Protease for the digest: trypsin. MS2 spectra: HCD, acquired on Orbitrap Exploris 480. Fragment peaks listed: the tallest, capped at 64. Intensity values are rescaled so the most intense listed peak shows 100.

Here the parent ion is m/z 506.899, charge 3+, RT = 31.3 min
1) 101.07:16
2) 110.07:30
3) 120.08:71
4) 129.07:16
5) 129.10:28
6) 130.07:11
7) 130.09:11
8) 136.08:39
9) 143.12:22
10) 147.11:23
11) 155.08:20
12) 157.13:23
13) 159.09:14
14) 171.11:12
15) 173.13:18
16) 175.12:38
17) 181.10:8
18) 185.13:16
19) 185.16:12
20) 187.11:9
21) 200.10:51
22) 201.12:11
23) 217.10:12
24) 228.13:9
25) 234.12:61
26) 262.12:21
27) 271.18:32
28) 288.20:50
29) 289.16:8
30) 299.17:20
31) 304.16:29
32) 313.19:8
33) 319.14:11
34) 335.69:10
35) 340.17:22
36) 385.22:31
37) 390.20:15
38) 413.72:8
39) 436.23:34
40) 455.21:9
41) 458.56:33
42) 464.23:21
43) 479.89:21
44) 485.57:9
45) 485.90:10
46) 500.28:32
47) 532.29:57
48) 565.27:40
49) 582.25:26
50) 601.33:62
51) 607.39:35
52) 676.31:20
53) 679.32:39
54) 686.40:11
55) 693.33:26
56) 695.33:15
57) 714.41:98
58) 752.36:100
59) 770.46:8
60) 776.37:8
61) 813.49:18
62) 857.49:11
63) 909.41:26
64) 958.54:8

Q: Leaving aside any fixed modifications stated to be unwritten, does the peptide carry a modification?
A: Yes, list oxidation on M5 and oxidation on M6.

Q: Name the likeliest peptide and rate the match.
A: RLDFM[Oxidation]M[Oxidation]QEFNR (confident)

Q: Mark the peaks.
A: {"175.12": "y1", "289.16": "y2", "436.23": "y3", "565.27": "y4", "693.33": "y5", "385.22": "b3", "532.29": "b4", "679.32": "b5", "340.17": "b5(2+)", "676.31": "y5-NH3", "776.37": "y6-CH4SO", "485.57": "precursor-CH4SO(3+)", "101.07": "Q immonium", "120.08": "F immonium", "485.90": "precursor-CH4SO(3+) 13C"}
Likely co-fragmented peptide: AGAVLTPDLR/2 at m/z 506.79, with b2 129.07, b3 200.10, y2 288.20, b4 299.17, y4 500.28, y5 601.33, y6 714.41, y7 813.49